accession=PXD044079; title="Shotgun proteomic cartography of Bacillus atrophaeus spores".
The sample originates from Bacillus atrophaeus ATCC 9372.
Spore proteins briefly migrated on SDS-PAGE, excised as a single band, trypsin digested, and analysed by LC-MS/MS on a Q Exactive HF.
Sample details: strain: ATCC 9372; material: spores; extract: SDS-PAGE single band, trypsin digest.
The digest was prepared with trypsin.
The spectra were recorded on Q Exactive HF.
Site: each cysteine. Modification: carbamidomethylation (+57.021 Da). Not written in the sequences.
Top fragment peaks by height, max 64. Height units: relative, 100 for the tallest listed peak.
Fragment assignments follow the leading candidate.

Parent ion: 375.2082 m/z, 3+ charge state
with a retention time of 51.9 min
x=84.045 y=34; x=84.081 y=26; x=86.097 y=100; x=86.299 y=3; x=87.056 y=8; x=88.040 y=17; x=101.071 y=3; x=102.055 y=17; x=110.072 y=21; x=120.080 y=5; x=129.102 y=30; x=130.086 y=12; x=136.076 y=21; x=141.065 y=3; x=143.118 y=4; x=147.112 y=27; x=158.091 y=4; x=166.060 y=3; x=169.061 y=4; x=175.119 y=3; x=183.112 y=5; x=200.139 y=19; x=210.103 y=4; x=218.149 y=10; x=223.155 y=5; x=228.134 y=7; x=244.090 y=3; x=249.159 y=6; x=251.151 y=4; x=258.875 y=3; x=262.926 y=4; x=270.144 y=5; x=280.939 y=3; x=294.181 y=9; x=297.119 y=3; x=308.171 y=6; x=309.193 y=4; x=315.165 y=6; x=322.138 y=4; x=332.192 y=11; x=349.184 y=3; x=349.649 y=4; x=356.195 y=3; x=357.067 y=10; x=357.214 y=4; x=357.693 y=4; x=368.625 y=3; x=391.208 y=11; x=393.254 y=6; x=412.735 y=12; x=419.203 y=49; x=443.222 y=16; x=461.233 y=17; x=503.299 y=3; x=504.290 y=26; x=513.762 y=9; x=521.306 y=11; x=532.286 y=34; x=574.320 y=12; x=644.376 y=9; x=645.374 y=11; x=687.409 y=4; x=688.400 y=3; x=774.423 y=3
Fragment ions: y1 +K (147.112), y2 +A (218.149), y3 +N (332.192), y4 +E (461.233), y5 +L (574.320), y6 +I (687.409), y7++ +H (412.735), y1-H2O (129.102), y1-NH3 (130.086), y2-H2O (200.139), y3-NH3 (315.165), y4-H2O (443.222), b2-H2O (169.061), b4-H2O (419.203), b4-H2O++ (210.103), b5-H2O (532.286), b6-H2O (645.374), b7-H2O (774.423), a1 (102.055), int. LH-CO (223.155), int. EN (244.090), int. LH (251.151), int. GLH (308.171), imm. E-H2O (84.045), imm. K-NH3 (84.081), imm. L/I (86.097), imm. N (87.056), imm. H (110.072)
Peptide matches:
  EGLHILENAK (prob. 99%)
PTMs: none
Mass error: -0.5 ppm
Intensity explained: 69%
Bonds covered: 7 of 9
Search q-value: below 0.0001
Measured neutral mass: 1122.603 Da
Residues whose order the peaks leave open: E1-L3